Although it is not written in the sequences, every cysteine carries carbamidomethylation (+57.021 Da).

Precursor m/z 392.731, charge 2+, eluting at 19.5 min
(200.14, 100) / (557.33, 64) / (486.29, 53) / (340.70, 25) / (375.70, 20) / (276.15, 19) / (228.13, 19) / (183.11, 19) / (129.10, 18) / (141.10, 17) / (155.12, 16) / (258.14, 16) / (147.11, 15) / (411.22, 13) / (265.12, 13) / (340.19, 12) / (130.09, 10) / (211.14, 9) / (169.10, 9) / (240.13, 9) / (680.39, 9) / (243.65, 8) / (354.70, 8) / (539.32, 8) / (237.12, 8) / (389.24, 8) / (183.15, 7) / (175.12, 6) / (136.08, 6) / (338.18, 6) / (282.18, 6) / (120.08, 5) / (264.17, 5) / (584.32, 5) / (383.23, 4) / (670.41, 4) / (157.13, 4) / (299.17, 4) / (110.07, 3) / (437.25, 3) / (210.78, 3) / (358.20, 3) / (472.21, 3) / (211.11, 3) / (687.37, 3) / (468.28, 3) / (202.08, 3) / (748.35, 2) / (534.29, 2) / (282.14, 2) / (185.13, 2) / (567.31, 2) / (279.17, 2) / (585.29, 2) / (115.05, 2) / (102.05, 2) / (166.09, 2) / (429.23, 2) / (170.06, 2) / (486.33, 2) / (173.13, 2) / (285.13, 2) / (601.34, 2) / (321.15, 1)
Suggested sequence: NIAPLEK (confident, 99%)
Mods: none; Elemental formula: C35H61N9O11; Share of listed intensity explained: 68%; Protein: Major antigen-like (LOC116302485, A0A6P8ILG1); Measured neutral mass: 783.447 Da; Termini: one end was not made by the enzyme; Residues the ladder does not order: none
Identified fragments:
  102.05 imm. E
  129.10 y1-H2O
  130.09 y1-NH3
  141.10 internal AP-CO
  147.11 y1
  157.13 internal IA-CO
  169.10 internal AP
  183.15 internal PL-CO
  185.13 internal IA
  200.14 a2
  211.11 b2-NH3
  211.14 internal PL
  228.13 b2
  243.65 y4(2+)
  258.14 y2-H2O
  276.15 y2
  279.17 y5(2+)
  282.14 b3-NH3
  282.18 internal IAP
  299.17 b3
  340.19 internal PLE
  389.24 y3
  411.22 internal APLE
  468.28 y4-H2O
  486.29 y4
  539.32 y5-H2O
  557.33 y5
  670.41 y6

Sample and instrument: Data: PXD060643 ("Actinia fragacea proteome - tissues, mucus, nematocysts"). Sample origin: Actinia fragacea. SDT lysis with sonication (tissues homogenised), FASP with trypsin digestion, C18 desalting; nano-LC-MS/MS on PepMap C18 column, Q Exactive HF, positive mode, data-dependent top-15 acquisition. Recorded for this sample: extract: SDT buffer protein extract, trypsin digest. For digestion, trypsin was used. The mass spectrometer used was Q Exactive HF, with HCD as the fragmentation method.